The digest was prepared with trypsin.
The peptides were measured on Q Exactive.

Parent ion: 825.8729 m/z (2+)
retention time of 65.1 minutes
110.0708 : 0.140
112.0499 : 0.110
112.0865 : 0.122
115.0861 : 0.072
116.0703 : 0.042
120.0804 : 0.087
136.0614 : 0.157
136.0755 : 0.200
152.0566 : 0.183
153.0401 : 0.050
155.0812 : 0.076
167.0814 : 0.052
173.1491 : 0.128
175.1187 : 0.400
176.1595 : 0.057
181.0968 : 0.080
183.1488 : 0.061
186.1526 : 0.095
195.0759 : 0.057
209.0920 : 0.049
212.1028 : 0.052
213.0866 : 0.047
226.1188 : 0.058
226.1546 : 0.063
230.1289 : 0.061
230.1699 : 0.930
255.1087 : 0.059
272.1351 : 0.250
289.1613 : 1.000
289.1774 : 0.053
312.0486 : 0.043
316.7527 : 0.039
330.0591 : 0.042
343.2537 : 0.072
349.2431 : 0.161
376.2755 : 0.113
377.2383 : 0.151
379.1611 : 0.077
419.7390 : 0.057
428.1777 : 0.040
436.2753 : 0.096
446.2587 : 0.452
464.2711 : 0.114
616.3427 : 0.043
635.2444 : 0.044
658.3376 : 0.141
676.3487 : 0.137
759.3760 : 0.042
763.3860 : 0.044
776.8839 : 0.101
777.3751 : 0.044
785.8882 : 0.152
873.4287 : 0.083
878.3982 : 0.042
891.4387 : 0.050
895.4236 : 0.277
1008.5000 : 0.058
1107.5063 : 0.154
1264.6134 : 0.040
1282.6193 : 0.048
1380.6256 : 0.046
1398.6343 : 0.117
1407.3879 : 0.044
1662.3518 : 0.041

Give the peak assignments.
175.1187 y1 +R, 289.1613 y2 +N, 895.4236 y7, 1107.5063 y9 +PD, 377.2383 b1 +(+229.16)-F, 272.1351 y2-NH3, 878.3982 y7-NH3, 446.2587 b2-H3PO4, 658.3376 b4-H3PO4, 873.4287 b6-H3PO4, 1264.6134 b9-H3PO4, 349.2431 a1, 776.8839 prec-H3PO4²⁺, 213.0866 int. PD, 379.1611 int. SQY, 428.1777 int. PDSQ, 112.0865 R-NH3 immonium, 120.0804 F immonium, 136.0755 Y immonium, 230.1699 tag ion

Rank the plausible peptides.
* (+229.16)-FS(+79.97)PDSQYIDNR - 0.99

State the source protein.
Partitioning defective 3 homolog (PARD3, Q8TEW0), residues 382 to 392.

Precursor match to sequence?
Taking 825.8718 as the calculated m/z, the error equals +1.4 ppm.

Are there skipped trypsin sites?
None present.